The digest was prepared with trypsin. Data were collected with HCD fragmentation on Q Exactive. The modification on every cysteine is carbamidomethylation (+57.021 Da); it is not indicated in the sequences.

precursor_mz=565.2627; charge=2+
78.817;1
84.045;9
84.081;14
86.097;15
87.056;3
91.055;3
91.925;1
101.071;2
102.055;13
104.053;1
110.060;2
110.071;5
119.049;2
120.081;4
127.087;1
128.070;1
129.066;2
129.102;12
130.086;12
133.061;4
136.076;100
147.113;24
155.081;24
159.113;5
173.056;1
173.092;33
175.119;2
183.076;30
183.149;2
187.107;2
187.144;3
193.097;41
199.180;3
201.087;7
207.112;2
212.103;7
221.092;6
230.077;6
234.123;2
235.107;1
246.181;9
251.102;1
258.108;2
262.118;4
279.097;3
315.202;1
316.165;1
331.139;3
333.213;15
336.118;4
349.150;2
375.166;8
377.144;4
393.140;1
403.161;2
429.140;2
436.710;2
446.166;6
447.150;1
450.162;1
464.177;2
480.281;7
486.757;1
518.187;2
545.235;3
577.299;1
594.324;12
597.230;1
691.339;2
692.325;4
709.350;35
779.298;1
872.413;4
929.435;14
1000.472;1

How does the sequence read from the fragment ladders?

The 2+ precursor at m/z 565.2627 corresponds to a neutral mass of 1128.511 Da.

y ladder (C-terminus first), start = water + proton (19.018):
y1 147.113: +128.095 = K
y2 246.181: +99.068 = V
y3 333.213: +87.032 = S
y4 480.281: +147.068 = F
y5 594.324: +114.043 = N
y6 709.350: +115.026 = D
y7 872.413: +163.063 = Y
y8 929.435: +57.022 = G
y9 1000.472: +71.037 = A
MH+ exceeds the last y ion by 129.05, corresponding to E

b ladder from the N-terminus, baseline proton = 1.007:
b2 201.087: +200.080 = a gap that may be A + E (this step gives no order)
b3 258.108: +57.021 = G

So the match is EAGYDNFSVK, and its mass works out to 1128.509 Da.

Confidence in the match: 0.99
Annotation:
Imm-E-H2O	84.045
Imm-K-NH3	84.081
Imm-N	87.056
int AG-CO	101.071
a1	102.055
Imm-F	120.081
int AG	129.066
y1-H2O	129.102
y1-NH3	130.086
Imm-Y	136.076
y1	147.113
int SV-CO	159.113
a2	173.092
b2-H2O	183.076
int SV	187.107
int GY-CO	193.097
b2	201.087
int FS-CO	207.112
int GY	221.092
int DN	230.077
int NF-CO	234.123
int FS	235.107
y2	246.181
int YD-CO	251.102
b3	258.108
int NF	262.118
int YD	279.097
y3-H2O	315.202
int NFS-H2O	331.139
y3	333.213
int GYD	336.118
int NFS	349.150
int DNF	377.144
int YDN	393.140
b4-H2O	403.161
y7^2	436.710
int GYDN	450.162
int DNFS	464.177
y4	480.281
b5-H2O	518.187
y5-NH3	577.299
y5	594.324
y6-H2O	691.339
y6-NH3	692.325
y6	709.350
b7-H2O	779.298
y7	872.413
y8	929.435
y9	1000.472